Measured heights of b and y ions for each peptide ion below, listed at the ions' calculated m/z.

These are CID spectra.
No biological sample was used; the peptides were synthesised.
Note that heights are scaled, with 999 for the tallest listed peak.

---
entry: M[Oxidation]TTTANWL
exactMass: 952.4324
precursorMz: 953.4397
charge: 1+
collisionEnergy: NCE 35
moz: [350.14, 432.22, 451.19, 503.26, 522.22, 604.31, 636.27, 705.36, 806.40, 822.35]
intensity: [10, 20, 40, 30, 120, 110, 270, 170, 30, 999]
label: ["b3+", "y3+", "b4+", "y4+", "b5+", "y5+", "b6+", "y6+", "y7+", "b7+"]

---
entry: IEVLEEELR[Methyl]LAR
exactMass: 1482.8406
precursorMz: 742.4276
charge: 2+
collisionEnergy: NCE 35
moz: [243.13, 246.16, 342.20, 359.24, 386.25, 450.77, 455.29, 515.29, 529.36, 563.31, 571.83, 584.33, 619.85, 621.36, 642.44, 655.37, 685.89, 713.37, 771.48, 842.41, 900.53, 955.50, 1029.57, 1125.61, 1142.65, 1238.70, 1241.72, 1309.74]
intensity: [240, 30, 170, 180, 90, 280, 50, 60, 60, 80, 70, 50, 40, 999, 220, 40, 120, 90, 80, 100, 40, 100, 30, 230, 30, 50, 20, 390]
label: ["b2+", "y2+", "b3+", "y3+", "y6++", "y7++", "b4+", "y8++", "y4+", "b9++", "y9++", "b5+", "b10++", "y10++", "y5+", "b11++", "y11++", "b6+", "y6+", "b7+", "y7+", "b8+", "y8+", "b9+", "y9+", "b10+", "y10+", "b11+"]

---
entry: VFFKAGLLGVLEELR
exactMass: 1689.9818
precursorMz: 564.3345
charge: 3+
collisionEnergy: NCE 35
moz: [175.12, 247.14, 288.20, 330.19, 379.72, 394.21, 408.23, 417.25, 438.77, 464.78, 467.28, 516.82, 521.32, 522.31, 546.29, 549.83, 573.36, 637.88, 649.40, 650.37, 659.37, 702.40, 722.93, 758.44, 763.45, 796.46, 815.46, 876.53, 933.56, 1032.62]
intensity: [30, 100, 80, 200, 60, 40, 90, 180, 70, 90, 150, 759, 50, 70, 999, 100, 130, 180, 40, 20, 689, 140, 699, 130, 80, 90, 140, 110, 220, 210]
label: ["y1+", "b2+", "y2+", "y5++", "y6++", "b3+", "y7++", "y3+", "b8++", "y8++", "b9++", "b10++", "y9++", "b4+", "y4+", "y10++", "b11++", "b12++", "y12++", "b6+", "y5+", "b13++", "y13++", "y6+", "b7+", "y14++", "y7+", "b8+", "b9+", "b10+"]

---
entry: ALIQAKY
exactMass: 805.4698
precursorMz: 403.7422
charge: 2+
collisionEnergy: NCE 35
moz: [182.08, 185.13, 298.21, 310.18, 311.68, 313.21, 368.22, 381.21, 426.27, 497.31, 509.27, 622.36, 625.40]
intensity: [529, 410, 160, 60, 509, 100, 20, 250, 90, 210, 440, 999, 699]
label: ["y1+", "b2+", "b3+", "y2+", "y5++", "b6++", "y6++", "y3+", "b4+", "b5+", "y4+", "y5+", "b6+"]